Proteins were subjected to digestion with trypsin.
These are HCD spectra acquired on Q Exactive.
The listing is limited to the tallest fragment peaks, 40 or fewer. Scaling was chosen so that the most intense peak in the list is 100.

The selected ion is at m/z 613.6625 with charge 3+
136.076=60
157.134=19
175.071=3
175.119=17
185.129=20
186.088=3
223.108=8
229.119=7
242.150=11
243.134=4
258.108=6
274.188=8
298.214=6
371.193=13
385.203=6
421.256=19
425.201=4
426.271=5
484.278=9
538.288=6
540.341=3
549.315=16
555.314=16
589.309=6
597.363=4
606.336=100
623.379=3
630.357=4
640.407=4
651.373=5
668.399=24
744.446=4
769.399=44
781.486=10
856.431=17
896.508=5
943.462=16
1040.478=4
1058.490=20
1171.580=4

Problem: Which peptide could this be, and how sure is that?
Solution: ALLQELIDSSYGQFVR - 99%

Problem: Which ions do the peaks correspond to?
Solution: {"y5": 606.336, "imm Y": 136.076, "y6": 769.399, "b6": 668.399, "y9": 1058.490, "b2": 185.129, "y3": 421.256, "a2": 157.134, "y7": 856.431, "y1": 175.119, "b5": 555.314, "y4": 549.315, "y8": 943.462, "internal LQE": 371.193, "internal LQ": 242.150, "b7": 781.486, "internal LLQE": 484.278, "y2": 274.188, "internal ID": 229.119, "internal QE": 258.108, "b3": 298.214, "y6++": 385.203, "b5-NH3": 538.288, "y5-NH3": 589.309, "b8": 896.508, "b6-NH3": 651.373, "b4": 426.271, "y10": 1171.580, "a6": 640.407, "y9-H2O": 1040.478, "internal EL": 243.134, "internal SS": 175.071, "internal GQ": 186.088}

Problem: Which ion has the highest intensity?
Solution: m/z: 606.336 | Ion: y5 | Description: the last 5 residues (GQFVR), charge 1+

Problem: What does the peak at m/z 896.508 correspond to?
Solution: The m/z 896.508 peak is b8, meaning the first 8 residues (ALLQELID), charge 1+.

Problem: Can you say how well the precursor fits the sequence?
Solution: The calculated m/z comes out at 613.6597, for an error of +4.5 ppm.